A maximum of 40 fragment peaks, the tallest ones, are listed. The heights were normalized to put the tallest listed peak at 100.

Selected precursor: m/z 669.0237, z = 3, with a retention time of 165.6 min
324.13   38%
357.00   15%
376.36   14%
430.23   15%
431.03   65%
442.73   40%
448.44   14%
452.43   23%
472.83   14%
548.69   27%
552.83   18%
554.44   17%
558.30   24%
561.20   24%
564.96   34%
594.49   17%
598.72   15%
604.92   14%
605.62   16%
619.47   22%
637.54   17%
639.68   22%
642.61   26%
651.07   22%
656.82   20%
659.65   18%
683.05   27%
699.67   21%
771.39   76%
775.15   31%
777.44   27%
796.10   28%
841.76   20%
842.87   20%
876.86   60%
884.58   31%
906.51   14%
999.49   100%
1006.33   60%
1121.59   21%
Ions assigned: 324.13 [y3 +ASM[Oxidation]], 452.43 [y4 +Q], 564.96 [y5 +L], 796.10 [y7 +C[Carbamidomethyl]A], 1006.33 [y9 +PI], 1121.59 [y10 +D], 642.61 [b4], 771.39 [b5 +E], 884.58 [b6 +I], 999.49 [b7 +D], 548.69 [b8++ +P], 605.62 [b9++ +I], 777.44 [b12++ +C[Carbamidomethyl]AL], 841.76 [b13++ +Q], 876.86 [b14++ +A]
Proposed sequence: [TMT6plex]-VIVTEIDPIC[Carbamidomethyl]ALQASM[Oxidation]
Assignment confidence: 99%
Elemental formula: C84[13C]4H150N19[15N]O28S2 | Error: +0.9 ppm | Measured neutral mass: 2004.049 Da | Order taken from the database: V1-T4, C10-A11, S15-M16

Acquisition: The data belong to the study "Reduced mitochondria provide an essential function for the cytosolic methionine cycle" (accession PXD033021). Species sampled: Paratrimastix pyriformis. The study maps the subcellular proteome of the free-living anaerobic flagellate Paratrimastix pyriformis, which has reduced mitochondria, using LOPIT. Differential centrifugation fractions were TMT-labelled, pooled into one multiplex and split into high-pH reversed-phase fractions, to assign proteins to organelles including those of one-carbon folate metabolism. Enzyme: trypsin. For these measurements the instrument was Orbitrap Fusion and fragmentation was done by CID. Fragments were measured at unit resolution, so match them within 0.5 m/z.